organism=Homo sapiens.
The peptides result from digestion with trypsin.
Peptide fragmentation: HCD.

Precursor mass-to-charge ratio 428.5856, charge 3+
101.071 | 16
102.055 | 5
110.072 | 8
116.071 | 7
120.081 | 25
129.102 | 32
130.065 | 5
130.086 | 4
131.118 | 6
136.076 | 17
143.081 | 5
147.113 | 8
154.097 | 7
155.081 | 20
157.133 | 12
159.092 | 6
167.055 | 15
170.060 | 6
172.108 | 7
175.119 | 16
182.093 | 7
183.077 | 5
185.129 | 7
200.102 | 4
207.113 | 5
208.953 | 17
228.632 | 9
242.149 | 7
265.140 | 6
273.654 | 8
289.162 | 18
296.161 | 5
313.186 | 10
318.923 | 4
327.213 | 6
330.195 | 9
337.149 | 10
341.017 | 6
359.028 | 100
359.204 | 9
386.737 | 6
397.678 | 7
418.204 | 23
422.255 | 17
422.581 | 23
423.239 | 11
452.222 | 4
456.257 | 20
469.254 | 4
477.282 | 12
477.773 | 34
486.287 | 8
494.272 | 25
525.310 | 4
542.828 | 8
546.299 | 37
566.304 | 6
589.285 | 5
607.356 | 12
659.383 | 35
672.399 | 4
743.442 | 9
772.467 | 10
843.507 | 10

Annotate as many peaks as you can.
y1 +R 175.119
y2 +N 289.162
y3 +E 418.204
y4 +K 546.299
y4 2+ 273.654
y5 +L 659.383
y5 2+ 330.195
y6 +L 772.467
y6 2+ 386.737
y7 +A 843.507
y7 2+ 422.255
y8 2+ +Q 486.287
y9 2+ +L 542.828
b2 +QA 200.102
b3 +L 313.186
y4-NH3 2+ 265.140
y8-H2O 2+ 477.282
y8-NH3 2+ 477.773
b2-H2O 182.093
b2-NH3 183.077
b3-NH3 296.161
b4-H2O 423.239
b5-H2O 494.272
b6-H2O 607.356
a1 101.071
a2 172.108
p-H2O 3+ 422.581
internal AL-CO 157.133
internal AL 185.129
internal LQ 242.149
imm. E 102.055

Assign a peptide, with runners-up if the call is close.
  QALQALLKENR [99%]

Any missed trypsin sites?
n = 1; after K8.